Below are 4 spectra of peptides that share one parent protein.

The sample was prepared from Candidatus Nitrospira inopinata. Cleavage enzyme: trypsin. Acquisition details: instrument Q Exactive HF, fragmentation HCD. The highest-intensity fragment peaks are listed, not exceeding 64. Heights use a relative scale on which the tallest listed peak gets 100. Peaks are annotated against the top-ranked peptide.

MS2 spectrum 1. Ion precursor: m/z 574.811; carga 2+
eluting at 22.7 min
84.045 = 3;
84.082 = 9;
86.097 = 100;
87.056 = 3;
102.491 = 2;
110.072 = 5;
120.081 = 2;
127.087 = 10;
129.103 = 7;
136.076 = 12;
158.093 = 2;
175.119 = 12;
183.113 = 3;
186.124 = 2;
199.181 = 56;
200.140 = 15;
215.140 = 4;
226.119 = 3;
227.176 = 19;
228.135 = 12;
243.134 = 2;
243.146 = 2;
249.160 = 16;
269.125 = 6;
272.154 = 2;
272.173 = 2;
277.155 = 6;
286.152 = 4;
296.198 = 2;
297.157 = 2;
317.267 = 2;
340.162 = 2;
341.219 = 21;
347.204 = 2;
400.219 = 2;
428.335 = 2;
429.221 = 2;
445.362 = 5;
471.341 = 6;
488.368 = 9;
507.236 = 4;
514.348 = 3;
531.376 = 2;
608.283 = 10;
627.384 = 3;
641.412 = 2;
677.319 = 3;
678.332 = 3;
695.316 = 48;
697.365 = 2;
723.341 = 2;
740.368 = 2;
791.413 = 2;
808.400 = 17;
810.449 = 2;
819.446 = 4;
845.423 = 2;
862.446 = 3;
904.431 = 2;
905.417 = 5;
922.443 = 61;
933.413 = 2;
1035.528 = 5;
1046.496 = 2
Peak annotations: y1 +R at 175.119; y3 +AT at 347.204; y4 +C(+57.02) at 507.236; y5 +T at 608.283; y6 +S at 695.316; y7 +I at 808.400; y8 +N at 922.443; y9 +I at 1035.528; b2 +II at 227.176; b3 +N at 341.219; y1-17 at 158.093; y8-18 at 904.431; y8-17 at 905.417; a2 at 199.181; int(IN-28) at 200.140; int(IN) at 228.135; L/I immonium at 86.097; N immonium at 87.056
Match: IINISTC(+57.02)ATR - secure, 99%

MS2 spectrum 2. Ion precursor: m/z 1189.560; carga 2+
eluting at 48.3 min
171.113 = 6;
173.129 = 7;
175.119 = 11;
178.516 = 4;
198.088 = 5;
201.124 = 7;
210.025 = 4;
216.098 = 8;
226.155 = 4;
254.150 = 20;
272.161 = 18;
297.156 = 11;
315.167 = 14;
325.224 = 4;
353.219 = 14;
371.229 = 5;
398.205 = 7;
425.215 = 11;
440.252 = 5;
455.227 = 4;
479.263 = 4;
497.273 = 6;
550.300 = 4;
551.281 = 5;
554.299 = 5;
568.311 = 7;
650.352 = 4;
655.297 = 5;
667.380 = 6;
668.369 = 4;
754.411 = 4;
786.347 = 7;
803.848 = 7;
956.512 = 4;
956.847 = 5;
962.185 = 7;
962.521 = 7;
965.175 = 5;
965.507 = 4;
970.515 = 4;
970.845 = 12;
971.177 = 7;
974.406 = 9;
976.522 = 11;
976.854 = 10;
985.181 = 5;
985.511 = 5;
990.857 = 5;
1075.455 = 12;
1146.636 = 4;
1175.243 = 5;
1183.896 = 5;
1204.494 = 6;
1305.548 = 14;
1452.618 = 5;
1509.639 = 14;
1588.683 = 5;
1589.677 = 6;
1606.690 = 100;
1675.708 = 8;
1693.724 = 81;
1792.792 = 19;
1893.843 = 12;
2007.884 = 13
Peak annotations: y1 +R at 175.119; y3 +SY at 425.215; y6 +MTE at 786.347; y8 +GM at 974.406; y9 +T at 1075.455; y10 +E at 1204.494; y11 +T at 1305.548; y12 +F at 1452.618; y13 +G at 1509.639; y14 +P at 1606.690; y14^2 at 803.848; y15 +S at 1693.724; y16 +V at 1792.792; y17 +T at 1893.843; y18 +N at 2007.884; b2 +GI at 171.113; b3 +T at 272.161; b4 +V at 371.229; y14-18 at 1588.683; y14-17 at 1589.677; y15-18 at 1675.708; b3-18 at 254.150; b4-18 at 353.219; b6-18 at 568.311; b7-18 at 667.380; b7-17 at 668.369; b8-18 at 754.411; int(TV-28) at 173.129; int(NT-18) at 198.088; int(TV) at 201.124; int(NT) at 216.098; int(TVN-18) at 297.156; int(TVN) at 315.167
Match: GITVNTVSPGFTETGMMTESYR - secure, 99%

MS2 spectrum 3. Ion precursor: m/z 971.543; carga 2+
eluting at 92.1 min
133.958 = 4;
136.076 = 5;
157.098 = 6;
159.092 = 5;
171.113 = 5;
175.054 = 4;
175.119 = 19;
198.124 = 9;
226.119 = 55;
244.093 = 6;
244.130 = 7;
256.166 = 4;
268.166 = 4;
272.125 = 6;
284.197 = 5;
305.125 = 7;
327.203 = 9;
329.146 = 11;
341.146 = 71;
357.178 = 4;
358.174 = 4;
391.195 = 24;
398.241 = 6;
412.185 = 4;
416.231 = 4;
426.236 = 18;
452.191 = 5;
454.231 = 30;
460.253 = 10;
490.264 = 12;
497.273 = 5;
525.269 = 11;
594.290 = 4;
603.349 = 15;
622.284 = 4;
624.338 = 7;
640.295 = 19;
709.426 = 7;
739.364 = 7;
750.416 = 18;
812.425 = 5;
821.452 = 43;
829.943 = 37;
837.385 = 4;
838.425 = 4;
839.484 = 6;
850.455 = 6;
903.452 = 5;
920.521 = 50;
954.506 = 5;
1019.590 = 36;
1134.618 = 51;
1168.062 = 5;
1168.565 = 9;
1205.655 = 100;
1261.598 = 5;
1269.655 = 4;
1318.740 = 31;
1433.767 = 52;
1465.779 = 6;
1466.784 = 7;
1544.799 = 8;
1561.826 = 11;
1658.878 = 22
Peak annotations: y1 +R at 175.119; y3 +SE at 391.195; y4 +V at 490.264; y5 +L at 603.349; y6 +F at 750.416; y7 +A at 821.452; y8 +V at 920.521; y9 +V at 1019.590; y10 +D at 1134.618; y11 +A at 1205.655; y12 +I at 1318.740; y13 +D at 1433.767; y14 +Q at 1561.826; y15 +P at 1658.878; y15^2 at 829.943; b2 +LG at 171.113; b3 +L at 284.197; b6 +PQD at 624.338; y14-17 at 1544.799; int(PQ-28) at 198.124; int(PQ) at 226.119; int(QD) at 244.093; int(GLP) at 268.166; int(PQD) at 341.146; int(QDI) at 357.178; int(LPQD) at 454.231; int(PQDIA) at 525.269; int(PQDIAD) at 640.295
Match: LGLPQDIADVVAFLVSER - secure, 99%

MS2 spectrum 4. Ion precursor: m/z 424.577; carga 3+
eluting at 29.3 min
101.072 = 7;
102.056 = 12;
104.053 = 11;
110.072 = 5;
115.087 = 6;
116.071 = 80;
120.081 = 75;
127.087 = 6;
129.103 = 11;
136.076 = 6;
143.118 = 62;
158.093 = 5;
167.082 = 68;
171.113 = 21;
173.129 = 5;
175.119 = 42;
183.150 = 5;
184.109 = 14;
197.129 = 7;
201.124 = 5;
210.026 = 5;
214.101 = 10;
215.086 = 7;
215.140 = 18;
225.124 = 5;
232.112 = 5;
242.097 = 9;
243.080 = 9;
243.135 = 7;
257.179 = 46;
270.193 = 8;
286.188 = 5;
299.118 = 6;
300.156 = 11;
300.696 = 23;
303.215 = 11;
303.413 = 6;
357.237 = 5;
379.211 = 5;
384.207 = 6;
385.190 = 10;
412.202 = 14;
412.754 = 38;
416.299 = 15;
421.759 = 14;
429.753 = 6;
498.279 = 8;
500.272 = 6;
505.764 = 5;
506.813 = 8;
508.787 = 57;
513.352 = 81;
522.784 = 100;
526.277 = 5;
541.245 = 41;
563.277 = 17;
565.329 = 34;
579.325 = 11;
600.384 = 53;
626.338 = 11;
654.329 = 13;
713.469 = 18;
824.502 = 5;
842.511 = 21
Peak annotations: y1 +R at 175.119; y2 +K at 303.215; y3 +L at 416.299; y4 +P at 513.352; y4^2 at 257.179; y5 +S at 600.384; y5^2 at 300.696; y6 +L at 713.469; y6^2 at 357.237; y7 +E at 842.511; y7^2 at 421.759; y9^2 +GI at 506.813; y1-17 at 158.093; y2-17 at 286.188; y7-18 at 824.502; y7-18^2 at 412.754; b2-18 at 242.097; b2-17 at 243.080; b3-18 at 299.118; b4-18 at 412.202; b5-18 at 541.245; b6-18 at 654.329; a1 at 101.072; a2 at 232.112; int(GI-28) at 143.118; int(GI) at 171.113; int(LS-28) at 173.129; int(LS) at 201.124; int(IE-28) at 215.140; int(IE-18) at 225.124; int(IE) at 243.135; int(GIE) at 300.156; E immonium at 102.056; M immonium at 104.053
Match: QMGIELSPLKR - secure, 99%

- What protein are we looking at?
  Uncharacterized oxidoreductase MexAM1_META1p0182 (NITINOP_0161, A0A0S4KL23).

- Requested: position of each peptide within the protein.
  IINISTCATR (136-145), GITVNTVSPGFTETGMMTESYR (176-197), QMGIELSPLKR (198-208), LGLPQDIADVVAFLVSER (209-226).

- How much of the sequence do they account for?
  The peptides cover 61 of the 243 residues, i.e. 25%.